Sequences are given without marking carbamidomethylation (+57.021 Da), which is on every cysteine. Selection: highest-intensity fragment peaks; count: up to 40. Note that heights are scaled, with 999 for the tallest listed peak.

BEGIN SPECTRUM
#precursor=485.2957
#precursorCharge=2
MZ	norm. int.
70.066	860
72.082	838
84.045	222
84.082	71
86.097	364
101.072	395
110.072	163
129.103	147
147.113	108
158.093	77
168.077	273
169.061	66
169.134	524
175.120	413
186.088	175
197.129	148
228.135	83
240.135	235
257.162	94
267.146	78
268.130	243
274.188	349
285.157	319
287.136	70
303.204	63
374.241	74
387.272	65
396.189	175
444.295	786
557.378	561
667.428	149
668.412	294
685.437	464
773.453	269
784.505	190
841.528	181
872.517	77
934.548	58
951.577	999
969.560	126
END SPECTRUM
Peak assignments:
72.082 immonium V
444.295 y4
557.378 y5
685.437 y6
175.120 y1
101.072 a1
86.097 immonium L/I
274.188 y2
285.157 b3
668.412 y6-NH3
168.077 b2-H2O
268.130 b3-NH3
84.045 immonium Q-NH3
784.505 y7
841.528 y8
186.088 b2
396.189 b4-NH3
257.162 a3
228.135 internal VQ
267.146 b3-H2O
158.093 a2
169.061 b2-NH3
387.272 y3
First choice: QGVQLGLVR
Certainty: 99%
Alternatives: none close
Modified residues: none; Elemental formula: C42H76N14O12; Calculated monoisotopic mass: 968.5767 Da; Intensity explained: 62%; Backbone bonds with an ion: 8 of 8; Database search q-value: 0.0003; Protein match: NADH dehydrogenase (ndh, A0ABY3YU93); Protein positions: 416-424; Order taken from the database: none

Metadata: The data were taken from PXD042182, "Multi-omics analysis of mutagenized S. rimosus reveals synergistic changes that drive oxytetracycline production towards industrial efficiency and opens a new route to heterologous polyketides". The sample derives from Streptomyces rimosus subsp. rimosus. Conditions of this sample: material: cells. The digesting enzyme was trypsin. Recorded on Q Exactive HF. Charge deconvolution was applied to those fragments whose charge was readable.